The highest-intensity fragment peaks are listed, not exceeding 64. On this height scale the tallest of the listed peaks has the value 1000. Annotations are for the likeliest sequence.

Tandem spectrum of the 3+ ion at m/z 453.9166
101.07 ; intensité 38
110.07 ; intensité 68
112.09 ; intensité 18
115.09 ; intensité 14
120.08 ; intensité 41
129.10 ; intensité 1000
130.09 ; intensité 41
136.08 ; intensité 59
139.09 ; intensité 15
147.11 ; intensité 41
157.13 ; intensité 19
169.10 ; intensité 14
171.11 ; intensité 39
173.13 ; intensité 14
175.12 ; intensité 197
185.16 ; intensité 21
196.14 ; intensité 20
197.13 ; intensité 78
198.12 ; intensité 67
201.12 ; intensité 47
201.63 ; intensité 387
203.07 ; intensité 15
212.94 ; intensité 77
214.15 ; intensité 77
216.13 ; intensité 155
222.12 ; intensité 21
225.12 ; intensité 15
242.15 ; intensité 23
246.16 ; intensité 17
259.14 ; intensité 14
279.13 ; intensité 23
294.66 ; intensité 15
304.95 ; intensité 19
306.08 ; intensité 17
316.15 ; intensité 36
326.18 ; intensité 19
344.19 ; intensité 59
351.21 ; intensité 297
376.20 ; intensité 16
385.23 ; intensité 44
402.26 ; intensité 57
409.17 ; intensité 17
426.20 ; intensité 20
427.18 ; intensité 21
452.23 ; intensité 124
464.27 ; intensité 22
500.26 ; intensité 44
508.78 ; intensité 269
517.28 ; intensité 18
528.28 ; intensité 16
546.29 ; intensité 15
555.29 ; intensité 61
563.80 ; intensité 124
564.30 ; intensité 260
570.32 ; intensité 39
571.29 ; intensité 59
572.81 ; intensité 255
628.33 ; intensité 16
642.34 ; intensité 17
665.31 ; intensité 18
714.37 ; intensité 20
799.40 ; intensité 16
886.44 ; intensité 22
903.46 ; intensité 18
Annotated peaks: Q immonium (101.07), R-NH3 immonium (112.09), int LS-CO (173.13), y1 (175.12), b2-H2O (198.12), int LS (201.12), y3 2+ (201.63), int SD (203.07), int QL-CO (214.15), b2 (216.13), int QL (242.15), y4 2+ (259.14), y5 2+ (294.66), int LSD (316.15), b3-H2O (326.18), b3 (344.19), y6 2+ (351.21), y3-NH3 (385.23), y3 (402.26), y8 2+ (452.23), y4-NH3 (500.26), y9 2+ (508.78), y4 (517.28), y10-H2O 2+ (563.80), y10-NH3 2+ (564.30), y5-H2O (570.32), y5-NH3 (571.29), y10 2+ (572.81), y7-NH3 (799.40), y8-NH3 (886.44), y8 (903.46)
Interpretation: SKQLSDIADARR, near certain, 99%
Theoretical neutral mass: 1358.7266 Da; Precursor error: +1.0 ppm; Intensity explained: 60%; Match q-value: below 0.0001; From protein: Ribosomal protein L19 (DPMN_022613, A0A9D4NQE4); Taxon: Dreissena polymorpha

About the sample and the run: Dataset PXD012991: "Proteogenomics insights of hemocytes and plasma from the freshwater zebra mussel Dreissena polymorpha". The sample comes from Dreissena polymorpha. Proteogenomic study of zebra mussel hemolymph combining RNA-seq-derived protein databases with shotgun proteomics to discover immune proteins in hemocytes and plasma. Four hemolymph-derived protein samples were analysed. The digest was prepared with trypsin. Tandem mass spectra were obtained on Q Exactive.